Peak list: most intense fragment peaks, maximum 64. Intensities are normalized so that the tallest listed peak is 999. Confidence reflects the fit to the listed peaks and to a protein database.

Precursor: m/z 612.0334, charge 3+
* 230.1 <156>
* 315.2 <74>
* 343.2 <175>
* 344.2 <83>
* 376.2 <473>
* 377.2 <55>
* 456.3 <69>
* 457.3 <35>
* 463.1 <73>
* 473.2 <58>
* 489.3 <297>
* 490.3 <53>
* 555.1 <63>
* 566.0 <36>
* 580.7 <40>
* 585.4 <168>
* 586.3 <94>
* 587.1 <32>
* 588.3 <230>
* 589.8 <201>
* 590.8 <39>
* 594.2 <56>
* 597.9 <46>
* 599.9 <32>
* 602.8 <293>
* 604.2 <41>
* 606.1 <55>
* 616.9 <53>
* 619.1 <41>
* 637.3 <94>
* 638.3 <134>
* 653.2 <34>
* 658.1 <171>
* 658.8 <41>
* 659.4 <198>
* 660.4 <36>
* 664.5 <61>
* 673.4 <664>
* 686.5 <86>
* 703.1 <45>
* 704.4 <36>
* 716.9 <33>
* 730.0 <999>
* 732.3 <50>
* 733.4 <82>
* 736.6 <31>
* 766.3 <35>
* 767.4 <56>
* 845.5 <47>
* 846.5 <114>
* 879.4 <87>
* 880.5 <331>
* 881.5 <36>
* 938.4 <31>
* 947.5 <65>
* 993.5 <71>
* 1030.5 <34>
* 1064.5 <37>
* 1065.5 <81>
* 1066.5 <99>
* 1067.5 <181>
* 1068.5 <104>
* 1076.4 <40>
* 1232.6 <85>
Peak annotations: 376.2 y1 +K[TMT6plex]; 489.3 y2 +L; 659.4 y4 +GI; 638.3 y10²⁺; 686.5 y11²⁺ +P; 463.1 b4; 1076.4 b10; 588.3 b11²⁺ +V; 1232.6 b12 +G; 616.9 b12²⁺; 673.4 b13²⁺ +I; 730.0 b14²⁺ +L; 585.4 y3-NH3 or y9-H2O²⁺; 377.2 y1 M+1; 490.3 y2 M+1; 660.4 y4 M+1
ID: FTITPSTTQVVGILK[TMT6plex] (high, 99%)
Chemical formula: C82[13C]4H145N18[15N]O24
Monoisotopic mass: 1833.0814 Da
Precursor error: -1.7 ppm
Intensity explained: 49%
Cleavages seen: 7 of 14
Organism: Homo sapiens
Precursor neutral mass: 1833.078 Da
Order taken from the database: F1-T4, S6-V10

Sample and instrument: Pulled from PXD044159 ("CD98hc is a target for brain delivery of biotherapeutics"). Species sampled: Homo sapiens. For digestion, trypsin was used. Which instrument and fragmentation? Orbitrap Fusion and CID. Expect fragment mass errors of up to 0.5 m/z.